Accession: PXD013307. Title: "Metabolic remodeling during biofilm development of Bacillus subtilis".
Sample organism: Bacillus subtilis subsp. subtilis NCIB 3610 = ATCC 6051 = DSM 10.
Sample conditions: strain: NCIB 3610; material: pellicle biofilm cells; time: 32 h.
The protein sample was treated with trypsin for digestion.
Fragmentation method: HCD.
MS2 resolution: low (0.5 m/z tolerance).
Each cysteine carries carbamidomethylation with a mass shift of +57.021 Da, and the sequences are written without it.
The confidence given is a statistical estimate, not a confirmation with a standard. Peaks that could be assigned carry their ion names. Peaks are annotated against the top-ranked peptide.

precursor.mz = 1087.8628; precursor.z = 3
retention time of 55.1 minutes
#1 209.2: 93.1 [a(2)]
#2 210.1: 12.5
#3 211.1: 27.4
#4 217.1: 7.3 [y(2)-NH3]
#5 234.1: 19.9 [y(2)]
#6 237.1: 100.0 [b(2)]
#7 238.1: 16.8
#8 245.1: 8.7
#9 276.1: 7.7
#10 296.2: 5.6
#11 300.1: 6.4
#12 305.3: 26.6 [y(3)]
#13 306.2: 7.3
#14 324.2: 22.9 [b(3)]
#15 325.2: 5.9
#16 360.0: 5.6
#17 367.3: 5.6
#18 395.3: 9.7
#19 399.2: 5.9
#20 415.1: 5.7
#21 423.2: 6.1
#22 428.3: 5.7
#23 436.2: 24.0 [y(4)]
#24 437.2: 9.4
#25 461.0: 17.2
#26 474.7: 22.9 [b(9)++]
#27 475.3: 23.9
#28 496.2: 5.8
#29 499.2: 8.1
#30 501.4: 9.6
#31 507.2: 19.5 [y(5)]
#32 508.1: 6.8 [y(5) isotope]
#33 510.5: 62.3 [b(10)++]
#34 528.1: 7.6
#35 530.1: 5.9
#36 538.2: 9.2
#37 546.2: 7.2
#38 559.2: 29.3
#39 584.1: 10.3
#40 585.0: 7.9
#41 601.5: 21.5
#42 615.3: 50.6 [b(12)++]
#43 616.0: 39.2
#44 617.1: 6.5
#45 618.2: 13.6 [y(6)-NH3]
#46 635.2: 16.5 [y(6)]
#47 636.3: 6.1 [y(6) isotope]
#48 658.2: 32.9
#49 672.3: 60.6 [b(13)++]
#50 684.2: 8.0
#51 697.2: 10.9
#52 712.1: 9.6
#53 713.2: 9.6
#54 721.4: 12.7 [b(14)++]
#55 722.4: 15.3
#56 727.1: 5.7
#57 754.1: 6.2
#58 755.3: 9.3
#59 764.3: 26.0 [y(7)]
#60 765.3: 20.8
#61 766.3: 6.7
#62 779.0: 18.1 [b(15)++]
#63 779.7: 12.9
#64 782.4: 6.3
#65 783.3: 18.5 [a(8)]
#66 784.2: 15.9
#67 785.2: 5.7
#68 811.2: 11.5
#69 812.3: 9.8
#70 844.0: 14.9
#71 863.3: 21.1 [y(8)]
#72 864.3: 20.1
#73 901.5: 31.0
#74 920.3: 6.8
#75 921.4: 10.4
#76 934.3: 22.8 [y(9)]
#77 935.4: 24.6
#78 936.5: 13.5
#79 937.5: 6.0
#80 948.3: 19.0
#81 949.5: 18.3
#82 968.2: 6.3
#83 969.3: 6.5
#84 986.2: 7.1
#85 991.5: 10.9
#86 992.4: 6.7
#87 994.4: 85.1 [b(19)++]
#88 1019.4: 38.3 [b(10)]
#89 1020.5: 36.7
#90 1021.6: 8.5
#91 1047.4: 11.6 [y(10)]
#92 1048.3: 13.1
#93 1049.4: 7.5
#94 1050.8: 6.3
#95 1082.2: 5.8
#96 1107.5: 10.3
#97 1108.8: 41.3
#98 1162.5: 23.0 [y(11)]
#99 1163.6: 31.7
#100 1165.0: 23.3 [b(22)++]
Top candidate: HVSMELGGHAPLIVDEDADIDLAVEQAMASK [very strong, 99%]
Chemical formula: C139H225N37O49S2
Theoretical neutral mass: 3260.5693 Da
Error: -0.8 ppm
Intensity explained: 48%
Bond coverage: 19 of 30
From protein: Succinate-semialdehyde dehydrogenase [NADP(+)] (gabD, P94428)
Protein's organism: Bacillus subtilis
Neutral mass: 3260.567 Da
Residues the ladder does not order: H1-V2, M4-H9, P11-L12, E16-D19, S30-K31